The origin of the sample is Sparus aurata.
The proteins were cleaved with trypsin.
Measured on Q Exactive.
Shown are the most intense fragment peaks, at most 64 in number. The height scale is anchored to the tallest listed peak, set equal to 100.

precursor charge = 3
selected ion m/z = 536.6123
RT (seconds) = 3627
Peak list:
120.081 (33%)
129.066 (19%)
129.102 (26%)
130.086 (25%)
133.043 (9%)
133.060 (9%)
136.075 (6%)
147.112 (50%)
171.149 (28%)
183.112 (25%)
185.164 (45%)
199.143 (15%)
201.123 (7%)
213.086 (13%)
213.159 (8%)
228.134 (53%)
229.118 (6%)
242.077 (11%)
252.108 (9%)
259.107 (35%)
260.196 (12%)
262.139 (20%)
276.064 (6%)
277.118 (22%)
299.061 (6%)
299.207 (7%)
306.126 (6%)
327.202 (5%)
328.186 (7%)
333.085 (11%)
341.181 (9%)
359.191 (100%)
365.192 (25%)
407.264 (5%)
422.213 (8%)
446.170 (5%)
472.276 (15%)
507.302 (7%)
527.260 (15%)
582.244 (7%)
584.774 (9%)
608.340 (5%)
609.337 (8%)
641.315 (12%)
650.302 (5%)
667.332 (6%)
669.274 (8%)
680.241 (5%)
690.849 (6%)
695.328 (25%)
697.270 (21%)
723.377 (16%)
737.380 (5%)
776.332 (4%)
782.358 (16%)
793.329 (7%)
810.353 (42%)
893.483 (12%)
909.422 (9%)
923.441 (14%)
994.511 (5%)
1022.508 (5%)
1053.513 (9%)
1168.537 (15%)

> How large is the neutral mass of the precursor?
A neutral mass of 1606.815 Da follows from (m/z − 1.00728) × 3.

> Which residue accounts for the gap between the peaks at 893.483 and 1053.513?
Between the peaks lies a gap of 160.030, matching cysteine (C) with carbamidomethylation, for which the residue mass is 160.031.

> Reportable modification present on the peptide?
Yes, carbamidomethylation on C7.

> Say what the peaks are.
147.112 (y(1) +K), 262.139 (y(2) +D), 359.191 (y(3) +P), 472.276 (y(4) +I), 609.337 (y(5) +H), 723.377 (y(6) +N), 893.483 (y(8) +GI), 1053.513 (y(9) +C(cam)), 527.260 (y(9)^2), 1168.537 (y(10) +D), 584.774 (y(10)^2), 641.315 (y(11)^2 +I), 690.849 (y(12)^2 +V), 129.066 (b(2) +GA), 228.134 (b(3) +V), 327.202 (b(4) +V), 129.102 (y(1)-H2O), 130.086 (y(1)-NH3), 341.181 (y(3)-H2O), 299.207 (a(4)), 328.186 (internal-VID), 333.085 (internal-DC(cam)G), 365.192 (internal-INH), 422.213 (internal-GINH), 446.170 (internal-IDC(cam)G), 133.043 (imm. C(cam))

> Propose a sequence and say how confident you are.
GAVVIDC(cam)GINHIPDK
Certainty: 99%

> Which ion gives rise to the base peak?
The ion at m/z 359.191 is y(3), corresponding to the last 3 residues (PDK), charge 1+.

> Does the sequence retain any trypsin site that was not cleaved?
No.

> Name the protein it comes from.
C-1-tetrahydrofolate synthase, cytoplasmic (MTHFD1, A0A671XDP8), residues 229 to 243.